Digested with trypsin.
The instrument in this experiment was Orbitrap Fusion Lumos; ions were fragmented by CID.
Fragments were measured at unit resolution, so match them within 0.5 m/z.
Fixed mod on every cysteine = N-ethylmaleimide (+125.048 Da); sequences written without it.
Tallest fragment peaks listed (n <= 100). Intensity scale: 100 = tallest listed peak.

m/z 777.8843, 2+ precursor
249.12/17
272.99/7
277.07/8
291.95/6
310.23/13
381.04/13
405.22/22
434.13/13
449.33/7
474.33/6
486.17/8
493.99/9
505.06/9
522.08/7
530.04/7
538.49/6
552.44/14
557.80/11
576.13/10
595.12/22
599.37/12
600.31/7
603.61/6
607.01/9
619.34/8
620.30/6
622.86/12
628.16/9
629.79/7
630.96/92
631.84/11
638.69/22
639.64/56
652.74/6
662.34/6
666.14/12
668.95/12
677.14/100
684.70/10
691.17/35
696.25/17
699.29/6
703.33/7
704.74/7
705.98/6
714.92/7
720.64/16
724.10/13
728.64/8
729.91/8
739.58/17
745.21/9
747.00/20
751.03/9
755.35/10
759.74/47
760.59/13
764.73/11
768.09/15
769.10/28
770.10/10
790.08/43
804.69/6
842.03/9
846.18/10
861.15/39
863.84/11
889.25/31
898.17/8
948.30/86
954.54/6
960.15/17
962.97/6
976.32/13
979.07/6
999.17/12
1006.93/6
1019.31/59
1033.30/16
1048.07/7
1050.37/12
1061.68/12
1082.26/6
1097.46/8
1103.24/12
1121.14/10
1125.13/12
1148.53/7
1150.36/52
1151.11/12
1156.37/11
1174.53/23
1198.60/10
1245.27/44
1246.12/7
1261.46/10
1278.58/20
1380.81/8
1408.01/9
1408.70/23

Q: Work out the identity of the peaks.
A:
b(6)-NH3 677.14
y(8) 948.30
y(9) 1019.31
y(11)(2+) 639.64
y(10) 1150.36
b(11) 1245.27
y(7) 861.15
b(10) 1174.53
y(5) 595.12
b(3) 405.22
y(11) 1278.58
a(2) 249.12
b(8) 960.15
y(3) 381.04
y(2) 310.23
y(6) 724.10
b(10)-H2O 1156.37
y(11)-NH3 1261.46
b(5) 607.01
y(4) 493.99
b(2) 277.07
b(11) isotope 1246.12
y(2)-H2O 291.95

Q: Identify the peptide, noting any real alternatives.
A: YLQMASHETLAYK
Confidence in the match: very strong, 99%
Competing matches: nothing close

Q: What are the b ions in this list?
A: b2, b3, b5, b8, b10 and b11.

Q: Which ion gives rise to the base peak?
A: The signal at m/z 677.14 is annotated b(6)-NH3: the first 6 residues (YLQMAS), charge 1+ after loss of ammonia.

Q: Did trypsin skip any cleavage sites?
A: Count: 0.